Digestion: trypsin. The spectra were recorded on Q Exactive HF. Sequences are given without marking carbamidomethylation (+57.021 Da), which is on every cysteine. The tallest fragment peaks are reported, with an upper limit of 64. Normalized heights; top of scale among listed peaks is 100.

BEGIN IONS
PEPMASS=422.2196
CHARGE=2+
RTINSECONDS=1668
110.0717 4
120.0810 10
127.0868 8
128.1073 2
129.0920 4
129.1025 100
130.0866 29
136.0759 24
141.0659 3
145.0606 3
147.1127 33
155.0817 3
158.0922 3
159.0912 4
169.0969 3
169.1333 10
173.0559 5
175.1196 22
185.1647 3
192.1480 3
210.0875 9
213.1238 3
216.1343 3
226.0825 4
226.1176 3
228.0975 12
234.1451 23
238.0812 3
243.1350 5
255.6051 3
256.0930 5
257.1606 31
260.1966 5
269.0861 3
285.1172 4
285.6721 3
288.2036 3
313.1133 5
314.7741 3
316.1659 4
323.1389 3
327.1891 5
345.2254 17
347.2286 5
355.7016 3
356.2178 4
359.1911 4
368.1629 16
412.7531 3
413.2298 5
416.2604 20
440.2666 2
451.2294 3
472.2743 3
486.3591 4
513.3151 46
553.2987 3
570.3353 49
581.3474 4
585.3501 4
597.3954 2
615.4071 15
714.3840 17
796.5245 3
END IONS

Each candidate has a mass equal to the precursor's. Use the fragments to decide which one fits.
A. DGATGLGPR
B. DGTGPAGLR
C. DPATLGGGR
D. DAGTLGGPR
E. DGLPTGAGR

Selected: B, DGTGPAGLR. Totals of matched b and y ions: 2 for A, 9 for B, 1 for C, 1 for D and 2 for E.

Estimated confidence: 0.99
What each peak is: 145.0606 [a2], 158.0922 [y1-NH3], 173.0559 [b2], 175.1196 [y1], 226.1176 [int. GPA], 256.0930 [b3-H2O], 257.1606 [y5++], 285.6721 [y6++], 288.2036 [y2], 313.1133 [b4-H2O], 327.1891 [y7-H2O++], 345.2254 [y3], 355.7016 [y8-H2O++], 416.2604 [y4], 513.3151 [y5], 570.3353 [y6]